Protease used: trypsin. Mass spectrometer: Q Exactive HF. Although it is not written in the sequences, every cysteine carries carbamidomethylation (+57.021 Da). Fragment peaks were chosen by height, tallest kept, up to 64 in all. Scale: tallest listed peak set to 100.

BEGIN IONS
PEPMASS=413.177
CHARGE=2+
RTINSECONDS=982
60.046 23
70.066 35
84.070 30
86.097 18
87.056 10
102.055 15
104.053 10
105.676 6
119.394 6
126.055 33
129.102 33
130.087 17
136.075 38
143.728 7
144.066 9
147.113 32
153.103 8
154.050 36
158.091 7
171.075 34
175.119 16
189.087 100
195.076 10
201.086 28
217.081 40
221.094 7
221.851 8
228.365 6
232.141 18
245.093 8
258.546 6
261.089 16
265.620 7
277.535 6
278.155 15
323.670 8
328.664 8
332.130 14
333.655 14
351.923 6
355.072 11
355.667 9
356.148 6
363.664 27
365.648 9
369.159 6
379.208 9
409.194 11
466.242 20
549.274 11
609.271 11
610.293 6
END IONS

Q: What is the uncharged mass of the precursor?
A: The m/z less the proton mass (1.00728), all multiplied by 2, is 824.339 Da.

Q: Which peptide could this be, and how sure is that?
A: SEAEMMK
Estimated confidence: very likely
Competing matches: n/a

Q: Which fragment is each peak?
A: a2 189.087, b2 217.081, y1-H2O 129.102, y1 147.113, a1 60.046, y1-NH3 130.087, y2 278.155, Imm-E 102.055, y5 609.271, y3 409.194, Imm-M 104.053

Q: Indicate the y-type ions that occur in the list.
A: y1, y2, y3 and y5.